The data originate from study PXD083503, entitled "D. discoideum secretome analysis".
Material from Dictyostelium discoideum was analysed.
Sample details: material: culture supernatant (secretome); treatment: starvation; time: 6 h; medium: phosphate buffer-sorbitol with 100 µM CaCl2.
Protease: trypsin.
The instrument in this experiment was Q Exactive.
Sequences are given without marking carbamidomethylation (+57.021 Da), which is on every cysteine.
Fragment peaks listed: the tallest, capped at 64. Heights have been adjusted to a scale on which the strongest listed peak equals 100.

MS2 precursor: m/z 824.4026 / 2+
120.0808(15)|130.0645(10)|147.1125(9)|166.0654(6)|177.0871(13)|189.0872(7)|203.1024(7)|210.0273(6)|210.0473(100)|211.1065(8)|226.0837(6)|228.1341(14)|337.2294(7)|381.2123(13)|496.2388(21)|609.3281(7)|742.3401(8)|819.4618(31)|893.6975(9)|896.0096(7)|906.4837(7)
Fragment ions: 819.46 -> y7, 496.24 -> y4, 120.08 -> immonium F, 228.13 -> b2, 381.21 -> y3, 147.11 -> y1, 211.11 -> b2-NH3, 609.33 -> y5, 906.48 -> y8
Shortlist: {"LNNGNDNSPLLDSFK": "firm"}
Modifications: none
Monoisotopic mass: 1646.7900 Da
Precursor error: +0.4 ppm
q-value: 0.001
Protein match: Uncharacterized protein (DDB_G0281495, Q54TU4)
Residues: 38-52
Residues whose order the peaks leave open: L1-N2, N3-N7, P9-L10, S13-F14